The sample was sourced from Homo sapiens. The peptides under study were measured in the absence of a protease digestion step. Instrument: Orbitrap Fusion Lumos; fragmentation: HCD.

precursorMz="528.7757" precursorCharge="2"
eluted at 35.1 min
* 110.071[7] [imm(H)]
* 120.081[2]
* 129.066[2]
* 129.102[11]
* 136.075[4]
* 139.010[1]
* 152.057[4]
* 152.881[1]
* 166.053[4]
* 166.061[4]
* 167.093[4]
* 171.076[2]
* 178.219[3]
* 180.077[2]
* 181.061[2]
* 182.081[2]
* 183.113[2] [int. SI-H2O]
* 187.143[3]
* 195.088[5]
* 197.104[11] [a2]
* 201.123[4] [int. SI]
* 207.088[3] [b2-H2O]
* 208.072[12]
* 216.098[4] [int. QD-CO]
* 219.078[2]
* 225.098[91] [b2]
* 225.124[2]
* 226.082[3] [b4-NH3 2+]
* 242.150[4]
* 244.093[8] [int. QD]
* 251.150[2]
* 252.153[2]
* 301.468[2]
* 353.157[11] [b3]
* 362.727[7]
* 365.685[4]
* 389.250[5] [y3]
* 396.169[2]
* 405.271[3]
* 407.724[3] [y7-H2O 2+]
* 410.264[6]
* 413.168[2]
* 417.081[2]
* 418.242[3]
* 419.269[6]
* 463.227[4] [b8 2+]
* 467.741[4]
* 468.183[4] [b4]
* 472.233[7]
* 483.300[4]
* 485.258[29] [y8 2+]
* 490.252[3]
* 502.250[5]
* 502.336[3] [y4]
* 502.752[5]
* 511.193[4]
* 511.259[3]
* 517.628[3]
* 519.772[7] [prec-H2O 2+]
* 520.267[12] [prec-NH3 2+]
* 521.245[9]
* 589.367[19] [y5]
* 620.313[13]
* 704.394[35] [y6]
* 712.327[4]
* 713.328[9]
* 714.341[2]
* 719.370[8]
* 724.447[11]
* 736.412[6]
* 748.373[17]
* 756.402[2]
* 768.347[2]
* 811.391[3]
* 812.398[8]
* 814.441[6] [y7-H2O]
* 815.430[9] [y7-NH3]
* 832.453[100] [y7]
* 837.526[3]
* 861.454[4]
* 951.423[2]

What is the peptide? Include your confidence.
SHQDSITRL
Confidence: 99%